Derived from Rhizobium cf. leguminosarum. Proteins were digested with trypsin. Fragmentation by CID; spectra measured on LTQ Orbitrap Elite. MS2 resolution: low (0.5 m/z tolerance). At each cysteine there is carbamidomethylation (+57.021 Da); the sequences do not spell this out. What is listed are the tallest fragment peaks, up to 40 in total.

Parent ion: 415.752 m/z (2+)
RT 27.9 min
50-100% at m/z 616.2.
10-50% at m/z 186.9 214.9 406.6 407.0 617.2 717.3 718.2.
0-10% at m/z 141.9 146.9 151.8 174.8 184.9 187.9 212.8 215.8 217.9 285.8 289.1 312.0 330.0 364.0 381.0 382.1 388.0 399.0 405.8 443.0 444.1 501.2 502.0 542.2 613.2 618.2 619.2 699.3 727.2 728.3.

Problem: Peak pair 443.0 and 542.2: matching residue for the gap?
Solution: With a residue mass of 99.1, valine (V) matches the gap of 99.2.

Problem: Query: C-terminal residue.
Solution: K, lysine.

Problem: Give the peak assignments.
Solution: 289.1 [y3 +AAK] | 388.0 [y4 +V] | 501.2 [y5 +I] | 616.2 [y6 +D] | 717.3 [y7 +T] | 214.9 [b2 +IT] | 330.0 [b3 +D] | 443.0 [b4 +I] | 542.2 [b5 +V] | 613.2 [b6 +A] | 699.3 [y7-H2O] | 312.0 [b3-H2O] | 186.9 [a2] | 406.6 [parent-H2O^2] | 502.0 [y5+i] | 617.2 [y6+i] | 718.2 [y7+i]

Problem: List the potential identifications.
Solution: ITDIVAAK, highly likely, 90% or LTDLVAAK, less likely, 10%
The I/L forms fit the peaks equally well.

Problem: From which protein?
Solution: Large ribosomal subunit protein bL21 (rplU, B5ZUD8, Rhizobium leguminosarum), residues 98 to 105; number of other genes with the same peptide: 1.

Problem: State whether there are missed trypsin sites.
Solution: No missed sites.